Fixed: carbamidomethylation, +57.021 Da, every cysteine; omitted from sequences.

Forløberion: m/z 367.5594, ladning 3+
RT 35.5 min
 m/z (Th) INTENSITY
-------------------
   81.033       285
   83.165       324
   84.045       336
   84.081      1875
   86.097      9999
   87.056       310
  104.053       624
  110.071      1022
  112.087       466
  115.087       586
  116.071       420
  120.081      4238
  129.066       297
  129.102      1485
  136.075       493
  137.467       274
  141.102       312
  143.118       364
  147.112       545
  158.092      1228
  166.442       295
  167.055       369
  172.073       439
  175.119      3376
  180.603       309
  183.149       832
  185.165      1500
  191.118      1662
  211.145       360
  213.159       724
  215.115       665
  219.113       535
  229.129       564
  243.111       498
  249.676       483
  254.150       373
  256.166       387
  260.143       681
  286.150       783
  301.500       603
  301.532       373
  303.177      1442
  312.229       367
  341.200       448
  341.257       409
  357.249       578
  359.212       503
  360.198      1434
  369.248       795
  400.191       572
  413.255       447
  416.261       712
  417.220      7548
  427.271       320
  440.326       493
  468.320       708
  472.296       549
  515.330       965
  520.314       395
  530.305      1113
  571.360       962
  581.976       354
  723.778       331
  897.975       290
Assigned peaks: 84.081 (imm K-17); 86.097 (imm L/I); 104.053 (imm M); 112.087 (imm R-17); 129.066 (int(GA)); 158.092 (y1-17); 172.073 (int(GGG)); 175.119 (y1); 180.603 (y4^2); 185.165 (int(VL-28)); 213.159 (int(VL)); 229.129 (y2-17); 243.111 (int(GGGA)); 260.143 (b2); 286.150 (y3-17); 303.177 (y3); 312.229 (int(VLV)); 341.200 (b3-18); 341.257 (int(KVL)); 359.212 (b3); 360.198 (y4); 400.191 (y5-17); 417.220 (y5); 440.326 (int(KVLV)); 472.296 (b4); 530.305 (y6); 571.360 (b5)
Matches:
1. MKVLVIGGGAR, probability 99%
Modifications: none; Precursor mass error: +2.5 ppm; Protein: Phosphoribosylamine--glycine ligase (purD, A0ABY6IAW5); Position in protein: 1-11; Observed mass: 1099.656 Da

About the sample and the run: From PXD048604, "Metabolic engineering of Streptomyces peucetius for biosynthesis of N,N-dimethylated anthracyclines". Taxon: Streptomyces peucetius subsp. caesius. Digested with trypsin. Spectra were recorded on Q Exactive HF using HCD fragmentation.